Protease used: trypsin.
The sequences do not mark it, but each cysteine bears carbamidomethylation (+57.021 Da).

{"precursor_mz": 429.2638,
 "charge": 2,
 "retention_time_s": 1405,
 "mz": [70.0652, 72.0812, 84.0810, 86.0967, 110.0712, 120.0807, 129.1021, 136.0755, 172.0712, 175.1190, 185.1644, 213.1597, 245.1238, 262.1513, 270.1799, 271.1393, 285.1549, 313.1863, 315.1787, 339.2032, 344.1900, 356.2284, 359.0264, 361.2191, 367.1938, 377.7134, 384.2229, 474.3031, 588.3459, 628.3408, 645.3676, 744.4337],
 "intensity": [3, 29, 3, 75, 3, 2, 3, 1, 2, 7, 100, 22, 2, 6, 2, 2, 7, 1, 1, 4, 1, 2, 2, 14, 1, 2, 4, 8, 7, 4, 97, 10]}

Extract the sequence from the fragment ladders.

The precursor is at m/z 429.2638, its charge is 2+, and its neutral mass is 856.513 Da.

Take water plus a proton (19.018) as the start and read the y series from the C-terminus:
y1 175.1190: +156.1012 = R
y2 262.1513: +87.0323 = S
y3 361.2191: +99.0678 = V
y4 474.3031: +113.0840 = L/I
y5 588.3459: +114.0428 = N
y6 645.3676: +57.0217 = G
y7 744.4337: +99.0661 = V
Step from the final y ion to the whole peptide (MH+): 113.09 = L/I

Reading from the N-terminal end, the b series starts at a proton (1.007):
b2 213.1597: +212.1524 = a gap (could be L/I + V, in either order)
b3 270.1799: +57.0202 = G
b4 384.2229: +114.0430 = N

The peptide that matches is LVGNIVSR, with a calculated mass of 856.513 Da. The masses do not tell L from I, so that choice is not read from the ladders.

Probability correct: 0.99
Fragment assignments: 72.0812 -> V immonium | 86.0967 -> L/I immonium | 172.0712 -> int(GN) | 175.1190 -> y1 | 185.1644 -> a2 | 213.1597 -> b2 | 245.1238 -> y2-NH3 | 262.1513 -> y2 | 270.1799 -> b3 | 271.1393 -> int(VGN) | 285.1549 -> int(GNI) | 344.1900 -> y3-NH3 | 356.2284 -> a4 | 361.2191 -> y3 | 367.1938 -> b4-NH3 | 384.2229 -> b4 | 474.3031 -> y4 | 588.3459 -> y5 | 628.3408 -> y6-NH3 | 645.3676 -> y6 | 744.4337 -> y7